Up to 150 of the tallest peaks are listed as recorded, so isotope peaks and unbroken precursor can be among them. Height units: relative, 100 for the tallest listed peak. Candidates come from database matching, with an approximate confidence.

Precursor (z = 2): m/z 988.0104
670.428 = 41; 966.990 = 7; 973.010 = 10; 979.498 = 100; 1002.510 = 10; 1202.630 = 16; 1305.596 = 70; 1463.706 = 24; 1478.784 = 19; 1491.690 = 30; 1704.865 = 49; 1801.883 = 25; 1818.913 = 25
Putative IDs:
* RNPEYISLGC(+57.02)DSVPVLR 90%
Chemical formula: C85H139N25O27S; Calculated mass: 1973.9993 Da; Precursor mass error: +3.5 ppm; Intensity explained: 96%; Backbone bonds with an ion: 7 of 16; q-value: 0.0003; Residues the ladder does not order: P3-E4, Y5-I6, S7-L8, G9-D11, S12-V13, P14-R17
Assignments:
m/z 979.498: parent-NH3++
m/z 1305.596: b11
m/z 1704.865: y15
m/z 670.428: y6
m/z 1491.690: b13
m/z 1801.883: y16-NH3
m/z 1818.913: y16
m/z 1463.706: a13
m/z 1478.784: y13
m/z 1202.630: y11
m/z 1002.510: y9

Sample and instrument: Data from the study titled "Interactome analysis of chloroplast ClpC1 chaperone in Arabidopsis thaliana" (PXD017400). Derived from Arabidopsis thaliana. Experimental condition: material: rosette leaf, StrepTactin affinity eluate. Cleavage enzyme: trypsin. MS used: Q Exactive.